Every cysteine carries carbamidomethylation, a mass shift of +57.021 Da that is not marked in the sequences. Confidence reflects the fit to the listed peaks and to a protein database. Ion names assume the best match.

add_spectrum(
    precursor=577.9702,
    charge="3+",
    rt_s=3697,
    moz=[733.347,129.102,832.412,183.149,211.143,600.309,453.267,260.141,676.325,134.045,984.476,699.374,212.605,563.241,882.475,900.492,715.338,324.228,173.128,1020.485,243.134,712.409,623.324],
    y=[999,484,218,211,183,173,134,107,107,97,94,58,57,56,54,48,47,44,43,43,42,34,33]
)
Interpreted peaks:
y7+: 733.35
y8+: 832.41
int. PI-CO: 183.15
int. PI: 211.14
int. PIIE: 453.27
b2+: 260.14
y6+: 676.33
y1+: 134.05
y5+: 563.24
b8-H2O+: 882.48
b8+: 900.49
y7-H2O+: 715.34
int. PII: 324.23
y10+: 1020.49
int. IE: 243.13
b6+: 712.41
Match: MKPIIESTVGIRGTDD
Probability correct: 90%
Modified residues: none
Monoisotopic mass: 1730.8873 Da
Share of listed intensity explained: 72%
Bond coverage: 7 of 15
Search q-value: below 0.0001
Neutral mass: 1730.889 Da
Order not fixed by the main ion series: M1-K2, P3-E6, S7-T8, R12-D15

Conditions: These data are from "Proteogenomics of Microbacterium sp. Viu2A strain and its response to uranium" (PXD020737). The sample was taken from Microbacterium sp. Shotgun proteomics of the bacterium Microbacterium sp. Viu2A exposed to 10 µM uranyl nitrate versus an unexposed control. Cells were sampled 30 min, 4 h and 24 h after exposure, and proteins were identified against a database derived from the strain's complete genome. The sample: strain: Viu2A. The proteins underwent trypsin digestion. Acquired on Q Exactive HF.